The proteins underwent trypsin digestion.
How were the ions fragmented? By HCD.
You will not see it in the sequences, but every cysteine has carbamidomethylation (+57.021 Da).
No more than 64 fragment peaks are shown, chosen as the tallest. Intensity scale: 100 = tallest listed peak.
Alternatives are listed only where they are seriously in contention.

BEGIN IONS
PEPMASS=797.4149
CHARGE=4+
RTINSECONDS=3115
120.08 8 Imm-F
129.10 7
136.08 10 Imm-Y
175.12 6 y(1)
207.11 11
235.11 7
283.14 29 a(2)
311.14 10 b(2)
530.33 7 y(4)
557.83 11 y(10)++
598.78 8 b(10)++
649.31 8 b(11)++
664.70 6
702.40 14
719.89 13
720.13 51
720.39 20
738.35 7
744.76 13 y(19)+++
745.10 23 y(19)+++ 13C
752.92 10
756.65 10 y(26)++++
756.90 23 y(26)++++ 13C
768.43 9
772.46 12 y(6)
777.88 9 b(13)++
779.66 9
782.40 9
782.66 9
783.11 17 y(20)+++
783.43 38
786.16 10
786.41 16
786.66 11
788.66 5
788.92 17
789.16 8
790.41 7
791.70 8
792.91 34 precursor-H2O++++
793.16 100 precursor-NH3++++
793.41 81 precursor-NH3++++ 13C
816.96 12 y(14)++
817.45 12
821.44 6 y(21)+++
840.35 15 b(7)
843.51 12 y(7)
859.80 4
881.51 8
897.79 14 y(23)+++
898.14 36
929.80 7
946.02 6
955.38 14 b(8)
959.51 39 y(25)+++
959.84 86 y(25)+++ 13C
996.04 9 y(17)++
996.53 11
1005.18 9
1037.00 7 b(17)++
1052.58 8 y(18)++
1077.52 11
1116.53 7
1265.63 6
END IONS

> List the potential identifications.
YFGKNDDDKLTEKEFIEGTLANKEILR - very strong, 99%